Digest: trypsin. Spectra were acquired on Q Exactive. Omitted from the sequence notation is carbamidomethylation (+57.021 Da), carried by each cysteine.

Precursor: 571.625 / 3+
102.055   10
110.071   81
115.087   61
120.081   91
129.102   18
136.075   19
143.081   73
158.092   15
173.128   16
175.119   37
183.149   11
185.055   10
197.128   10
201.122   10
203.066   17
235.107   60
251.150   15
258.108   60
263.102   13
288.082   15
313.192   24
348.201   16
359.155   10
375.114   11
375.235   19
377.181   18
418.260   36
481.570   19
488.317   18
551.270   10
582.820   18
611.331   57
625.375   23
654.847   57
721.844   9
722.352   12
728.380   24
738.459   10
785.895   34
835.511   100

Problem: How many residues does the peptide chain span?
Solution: 16 residues in total.

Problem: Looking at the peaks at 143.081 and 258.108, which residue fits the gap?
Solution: Gap 115.027: aspartate (D), residue mass 115.027.

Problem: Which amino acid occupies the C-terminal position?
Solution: The residue is arginine (R).

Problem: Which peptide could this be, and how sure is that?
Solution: AADFSGN(deam)DVPLHISIR, 95%

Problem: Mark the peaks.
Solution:
110.07 immonium H
115.09 a2
120.08 immonium F
143.08 b2
158.09 y1-NH3
173.13 int IS-CO
175.12 y1
197.13 int VP
201.12 int IS
235.11 int FS
251.15 int LH
258.11 b3
263.10 int DF
288.08 int GN(deam)D
313.19 y5²⁺
348.20 int PLH
375.11 int SGN(deam)D
375.24 y3
418.26 y7²⁺
488.32 y4
582.82 y10²⁺
611.33 y11²⁺
625.38 y5
654.85 y12²⁺
728.38 y13²⁺
738.46 y6
785.90 y14²⁺
835.51 y7

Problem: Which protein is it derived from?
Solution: Galectin (bma-lec-1, A0A0K0JMF7), residues 46 to 61.